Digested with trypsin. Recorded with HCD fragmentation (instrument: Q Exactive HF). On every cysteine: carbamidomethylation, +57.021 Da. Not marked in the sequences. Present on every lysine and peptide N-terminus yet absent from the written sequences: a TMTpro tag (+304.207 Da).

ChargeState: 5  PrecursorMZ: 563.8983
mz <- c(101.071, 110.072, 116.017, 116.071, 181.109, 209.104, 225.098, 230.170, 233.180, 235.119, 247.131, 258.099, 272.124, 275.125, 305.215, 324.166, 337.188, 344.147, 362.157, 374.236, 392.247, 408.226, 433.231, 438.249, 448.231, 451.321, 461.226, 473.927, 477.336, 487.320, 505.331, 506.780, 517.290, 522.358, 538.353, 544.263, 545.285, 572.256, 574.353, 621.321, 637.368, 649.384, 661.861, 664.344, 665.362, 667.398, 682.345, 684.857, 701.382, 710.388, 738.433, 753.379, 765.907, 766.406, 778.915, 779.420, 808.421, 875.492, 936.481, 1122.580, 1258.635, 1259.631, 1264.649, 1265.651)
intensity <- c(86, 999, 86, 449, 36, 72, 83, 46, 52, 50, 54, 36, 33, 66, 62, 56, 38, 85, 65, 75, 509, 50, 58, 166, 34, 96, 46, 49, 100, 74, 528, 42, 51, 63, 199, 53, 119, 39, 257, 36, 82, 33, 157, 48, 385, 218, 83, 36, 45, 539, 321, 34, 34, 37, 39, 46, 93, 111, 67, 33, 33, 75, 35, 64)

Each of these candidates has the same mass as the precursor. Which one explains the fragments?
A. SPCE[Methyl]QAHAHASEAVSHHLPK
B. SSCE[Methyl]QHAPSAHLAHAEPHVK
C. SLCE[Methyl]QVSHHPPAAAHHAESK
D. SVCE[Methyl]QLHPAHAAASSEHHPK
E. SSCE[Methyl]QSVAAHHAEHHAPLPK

SLCE[Methyl]QVSHHPPAAAHHAESK, candidate C. b and y ions matched to peaks: 2 for A, 2 for B, 18 for C, 2 for D and 2 for E.

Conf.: 0.90
What each peak is: 451.321 is y1, 538.353 is y2, 667.398 is y3, 738.433 is y4, 875.492 is y5, 438.249 is y5^2, 506.780 is y6^2, 661.861 is y10^2, 710.388 is y11^2, 473.927 is y11^3, 778.915 is y12^2, 392.247 is b1, 505.331 is b2, 665.362 is b3, 808.421 is b4, 936.481 is b5, 1122.580 is b7, 1259.631 is b8, 649.384 is y3-18, 701.382 is y11-18^2, 487.320 is b2-18, 621.321 is b8-18^2, 477.336 is a2, 637.368 is a3, 181.109 is internal AH-28, 209.104 is internal AH, 225.098 is internal SH, 235.119 is internal HP, 247.131 is internal HH-28, 272.124 is internal E[Methyl]Q, 275.125 is internal HH, 324.166 is internal VSH, 337.188 is internal PPAA, 344.147 is internal SHH-18, 362.157 is internal SHH, 408.226 is internal PPAAA, 448.231 is internal PAAAH, 461.226 is internal VSHH, 545.285 is internal PPAAAH, 101.071 is imm Q, 110.072 is imm H, 305.215 is tag ion, 779.420 is y12^2 isotope